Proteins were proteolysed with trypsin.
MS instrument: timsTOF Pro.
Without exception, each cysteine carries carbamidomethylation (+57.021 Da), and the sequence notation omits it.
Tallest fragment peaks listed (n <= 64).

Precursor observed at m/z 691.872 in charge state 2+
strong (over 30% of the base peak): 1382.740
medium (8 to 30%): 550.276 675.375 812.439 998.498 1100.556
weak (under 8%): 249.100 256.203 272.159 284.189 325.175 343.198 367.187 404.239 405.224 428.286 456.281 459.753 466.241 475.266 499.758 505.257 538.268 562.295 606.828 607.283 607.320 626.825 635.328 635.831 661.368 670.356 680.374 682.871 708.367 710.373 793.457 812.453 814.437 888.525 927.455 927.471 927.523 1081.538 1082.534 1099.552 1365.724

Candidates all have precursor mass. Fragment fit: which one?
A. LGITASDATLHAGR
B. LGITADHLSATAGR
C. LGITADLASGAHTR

Choice B, LGITADHLSATAGR.

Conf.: 0.99
Annotation: 256.20 a3 | 272.16 internal GIT | 343.20 internal GITA | 428.29 a5 | 456.28 b5 | 475.27 y5 | 499.76 y10 2+ | 550.28 y11 2+ | 562.30 y6 | 606.83 y12 2+ | 626.83 y13-NH3 2+ | 635.33 y13 2+ | 675.38 y7 | 680.37 a7 | 682.87 prec-H2O 2+ | 708.37 b7 | 812.44 y8 | 927.47 y9 | 998.50 y10 | 1081.54 y11-H2O | 1082.53 y11-NH3 | 1099.55 y11 | 1382.74 prec